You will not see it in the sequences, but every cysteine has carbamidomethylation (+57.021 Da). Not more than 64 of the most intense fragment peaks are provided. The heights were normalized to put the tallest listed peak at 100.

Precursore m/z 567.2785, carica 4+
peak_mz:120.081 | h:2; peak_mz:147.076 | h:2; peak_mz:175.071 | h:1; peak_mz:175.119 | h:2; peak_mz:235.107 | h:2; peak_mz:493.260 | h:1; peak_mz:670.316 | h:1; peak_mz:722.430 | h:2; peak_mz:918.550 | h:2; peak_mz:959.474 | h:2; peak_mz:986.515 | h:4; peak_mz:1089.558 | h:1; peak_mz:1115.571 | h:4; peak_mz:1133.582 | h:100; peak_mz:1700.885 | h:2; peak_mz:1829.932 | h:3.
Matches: {"SSDFEDSAHLMQPVHNKPVK": "90%"}
Modified residues: none
Theoretical neutral mass: 2265.0848 Da
Matched intensity: 10%
What each peak is:
mz,ion
1829.932,y16
918.550,y8
120.081,imm(F)
722.430,y6
1700.885,y15
147.076,a2
175.071,b2

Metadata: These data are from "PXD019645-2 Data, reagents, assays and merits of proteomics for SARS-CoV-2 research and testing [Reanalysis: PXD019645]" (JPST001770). The digestion used trypsin. MS instrument: Orbitrap Fusion Lumos.